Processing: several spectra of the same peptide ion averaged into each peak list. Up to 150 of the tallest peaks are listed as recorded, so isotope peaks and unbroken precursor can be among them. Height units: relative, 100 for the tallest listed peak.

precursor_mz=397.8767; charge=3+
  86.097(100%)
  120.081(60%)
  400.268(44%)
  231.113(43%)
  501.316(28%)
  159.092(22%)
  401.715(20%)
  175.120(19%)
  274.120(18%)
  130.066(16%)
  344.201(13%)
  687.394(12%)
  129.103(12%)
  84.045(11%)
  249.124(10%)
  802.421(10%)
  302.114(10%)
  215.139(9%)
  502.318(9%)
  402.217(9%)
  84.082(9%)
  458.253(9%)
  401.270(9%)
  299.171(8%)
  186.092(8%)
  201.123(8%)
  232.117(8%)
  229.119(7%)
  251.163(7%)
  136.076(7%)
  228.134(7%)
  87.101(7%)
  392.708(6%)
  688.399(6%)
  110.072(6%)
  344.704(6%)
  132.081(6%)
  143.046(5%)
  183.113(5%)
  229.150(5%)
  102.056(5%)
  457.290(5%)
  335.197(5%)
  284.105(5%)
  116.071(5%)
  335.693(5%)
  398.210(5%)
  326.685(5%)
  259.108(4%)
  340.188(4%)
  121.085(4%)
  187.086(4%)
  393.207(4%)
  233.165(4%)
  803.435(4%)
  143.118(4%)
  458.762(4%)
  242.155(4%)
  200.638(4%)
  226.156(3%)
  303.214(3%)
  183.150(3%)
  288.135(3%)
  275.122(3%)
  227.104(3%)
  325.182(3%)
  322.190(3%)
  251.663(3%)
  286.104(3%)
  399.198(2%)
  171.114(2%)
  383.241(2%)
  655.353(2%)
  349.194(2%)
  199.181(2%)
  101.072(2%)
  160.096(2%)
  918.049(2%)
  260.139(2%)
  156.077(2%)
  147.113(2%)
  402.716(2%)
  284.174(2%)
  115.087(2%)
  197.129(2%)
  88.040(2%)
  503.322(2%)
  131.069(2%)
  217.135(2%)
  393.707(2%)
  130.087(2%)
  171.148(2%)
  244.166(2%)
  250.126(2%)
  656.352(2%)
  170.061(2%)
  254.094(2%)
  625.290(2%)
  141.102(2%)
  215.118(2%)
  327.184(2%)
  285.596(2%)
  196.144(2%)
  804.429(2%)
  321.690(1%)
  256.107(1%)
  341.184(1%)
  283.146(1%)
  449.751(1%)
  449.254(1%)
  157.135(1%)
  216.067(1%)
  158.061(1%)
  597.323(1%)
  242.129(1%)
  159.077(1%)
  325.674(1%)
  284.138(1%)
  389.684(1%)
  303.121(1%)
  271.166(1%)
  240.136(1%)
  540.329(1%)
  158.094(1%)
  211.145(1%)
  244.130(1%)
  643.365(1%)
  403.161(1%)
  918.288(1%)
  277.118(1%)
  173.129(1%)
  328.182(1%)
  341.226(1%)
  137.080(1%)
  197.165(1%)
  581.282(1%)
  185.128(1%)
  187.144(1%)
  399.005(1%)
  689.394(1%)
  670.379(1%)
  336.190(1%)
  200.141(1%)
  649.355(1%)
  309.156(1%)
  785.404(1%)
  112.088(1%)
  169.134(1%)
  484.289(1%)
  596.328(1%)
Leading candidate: EFLDWTPKR (high)
PTMs: none; Share of listed intensity explained: 65%; Backbone bonds with an ion: 7 of 8
Marked peaks:
- Imm-L/I, 86.097
- Imm-F, 120.081
- y(3), 400.268
- y(4), 501.316
- Imm-W, 159.092
- y(6)^2, 401.715
- y(1), 175.120
- internal-DW-CO, 274.120
- y(5)^2, 344.201
- y(5), 687.394
- Imm-E-H2O, 84.045
- a(2), 249.124
- y(6), 802.421
- internal-DW, 302.114
- y(4) isotope, 502.318
- y(6)^2 isotope, 402.217
- Imm-K-NH3, 84.082
- y(7)^2, 458.253
- y(3) isotope, 401.270
- internal-LD-CO, 201.123
- internal-LD, 229.119
- y(4)^2, 251.163
- Imm-L/I isotope, 87.101
- y(6)-H2O^2, 392.708
- y(5) isotope, 688.399
- y(5)^2 isotope, 344.704
- a(1), 102.056
- y(5)-H2O^2, 335.197
- b(2)-H2O, 259.108
- Imm-F isotope, 121.085
- y(6)-H2O^2 isotope, 393.207
- y(6) isotope, 803.435
- y(7)^2 isotope, 458.762
- y(4)-H2O^2, 242.155
- y(3)^2, 200.638
- internal-PK, 226.156
- y(2), 303.214
- internal-WT, 288.135
- internal-DW-CO isotope, 275.122
- y(4)^2 isotope, 251.663
- y(3)-NH3, 383.241
- Imm-W isotope, 160.096
- internal-WT-CO, 260.139
- y(6)^2 2nd isotope, 402.716
- Imm-D, 88.040
- y(4) 2nd isotope, 503.322
- y(6)-H2O^2 2nd isotope, 393.707
- a(2) isotope, 250.126
- y(6) 2nd isotope, 804.429
- y(7)-H2O^2 isotope, 449.751
- y(7)-H2O^2, 449.254
- internal-DW isotope, 303.121
- y(1)-NH3, 158.094
- internal-DWT, 403.161
- b(2), 277.118
- y(5) 2nd isotope, 689.394
- Imm-R-NH3, 112.088
- y(4)-NH3, 484.289

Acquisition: Origin (species): Escherichia coli. Dissociation method: HCD.